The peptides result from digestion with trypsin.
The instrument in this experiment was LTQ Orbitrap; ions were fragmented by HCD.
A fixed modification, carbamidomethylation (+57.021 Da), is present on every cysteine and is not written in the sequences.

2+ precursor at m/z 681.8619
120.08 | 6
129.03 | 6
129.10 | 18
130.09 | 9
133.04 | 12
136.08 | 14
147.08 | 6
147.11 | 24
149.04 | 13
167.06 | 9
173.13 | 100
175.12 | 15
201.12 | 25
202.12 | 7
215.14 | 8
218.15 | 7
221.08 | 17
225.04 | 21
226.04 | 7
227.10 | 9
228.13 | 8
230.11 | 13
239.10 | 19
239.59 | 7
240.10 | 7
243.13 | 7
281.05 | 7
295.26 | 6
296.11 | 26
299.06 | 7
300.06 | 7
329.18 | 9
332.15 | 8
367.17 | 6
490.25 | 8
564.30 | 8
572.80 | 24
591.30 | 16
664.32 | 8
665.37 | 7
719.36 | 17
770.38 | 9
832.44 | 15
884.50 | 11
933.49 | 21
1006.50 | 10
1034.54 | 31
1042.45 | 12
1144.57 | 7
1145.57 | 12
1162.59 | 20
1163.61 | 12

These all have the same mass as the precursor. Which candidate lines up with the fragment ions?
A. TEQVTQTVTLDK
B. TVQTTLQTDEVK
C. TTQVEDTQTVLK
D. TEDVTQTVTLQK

Which one? B, TVQTTLQTDEVK.

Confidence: almost certain, 99%
Fragment matches:
mz,ion
129.10,y1-H2O
130.09,y1-NH3
147.11,y1
173.13,a2
201.12,b2
202.12,internal QT-CO
215.14,internal TL
228.13,internal VQ
230.11,internal QT
329.18,b3
490.25,y4
572.80,y10-H2O++
591.30,y5
719.36,y6
832.44,y7
933.49,y8
1034.54,y9
1144.57,y10-H2O
1145.57,y10-NH3
1162.59,y10